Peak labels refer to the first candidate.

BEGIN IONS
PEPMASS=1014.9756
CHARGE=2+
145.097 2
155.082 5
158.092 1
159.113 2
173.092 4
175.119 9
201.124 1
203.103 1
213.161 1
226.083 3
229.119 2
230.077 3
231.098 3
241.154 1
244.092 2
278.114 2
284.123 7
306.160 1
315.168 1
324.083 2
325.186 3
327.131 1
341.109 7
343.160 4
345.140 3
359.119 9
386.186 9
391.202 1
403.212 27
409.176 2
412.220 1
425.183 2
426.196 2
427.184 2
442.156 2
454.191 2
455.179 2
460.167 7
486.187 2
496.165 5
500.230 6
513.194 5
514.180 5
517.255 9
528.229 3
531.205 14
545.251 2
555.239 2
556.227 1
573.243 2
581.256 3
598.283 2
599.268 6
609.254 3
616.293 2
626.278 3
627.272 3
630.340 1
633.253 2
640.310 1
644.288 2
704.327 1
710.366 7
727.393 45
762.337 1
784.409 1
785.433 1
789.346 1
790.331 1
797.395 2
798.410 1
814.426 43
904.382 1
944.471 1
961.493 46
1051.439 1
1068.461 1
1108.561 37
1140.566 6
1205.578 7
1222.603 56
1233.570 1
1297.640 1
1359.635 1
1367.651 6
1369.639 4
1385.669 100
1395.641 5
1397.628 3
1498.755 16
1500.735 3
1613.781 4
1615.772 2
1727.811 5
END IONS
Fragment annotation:
- y1, 175.119
- y2, 306.160
- y3, 403.212
- y4, 517.255
- y5, 630.340
- y6, 727.393
- y7, 814.426
- y8, 961.493
- y9, 1108.561
- y10, 1222.603
- y11, 1385.669
- y12, 1498.755
- y13, 1613.781
- y14, 1727.811
- b2, 173.092
- b5, 531.205
- b6, 644.288
- b9, 1068.461
- y1-NH3, 158.092
- y3-NH3, 386.186
- y4-NH3, 500.230
- y6-NH3, 710.366
- y7-NH3, 797.395
- y8-NH3, 944.471
- y10-NH3, 1205.578
- y11-H2O, 1367.651
- b2-H2O, 155.082
- b3-H2O, 284.123
- b5-H2O, 513.194
- b5-NH3, 514.180
- b6-H2O, 626.278
- b7-H2O, 789.346
- b7-NH3, 790.331
- b9-NH3, 1051.439
- a2, 145.097
- a6, 616.293
- int. DI-CO, 201.124
- int. TE-CO, 203.103
- int. EN-H2O, 226.083
- int. DI, 229.119
- int. ND, 230.077
- int. TE, 231.098
- int. EN, 244.092
- int. YN, 278.114
- int. PLN, 325.186
- int. TEN-H2O, 327.131
- int. END-H2O, 341.109
- int. NDI, 343.160
- int. TEN, 345.140
- int. END, 359.119
- int. SPLN, 412.220
- int. YNF, 425.183
- int. TEND, 460.167
What it could be:
#1 ATENDIYNFFSPLNPMR, almost certain, 99%
Formula: C91H133N23O28S
Theoretical neutral mass: 2027.9411 Da
Intensity explained: 86%
Cleavages seen: 15 of 16
Source protein: Heterogeneous nuclear ribonucleoprotein H2 (HNRNPH2, P55795)
Species: Homo sapiens

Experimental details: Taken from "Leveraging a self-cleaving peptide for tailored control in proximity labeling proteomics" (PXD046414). The sample analysed here came from Homo sapiens. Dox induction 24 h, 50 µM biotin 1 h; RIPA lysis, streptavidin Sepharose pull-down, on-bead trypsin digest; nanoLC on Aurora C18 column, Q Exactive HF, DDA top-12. Proteins were subjected to digestion with trypsin. The spectra were recorded on Q Exactive HF. The peak lists were processed by MaxQuant, which moves fragments of known charge to their 1+ m/z.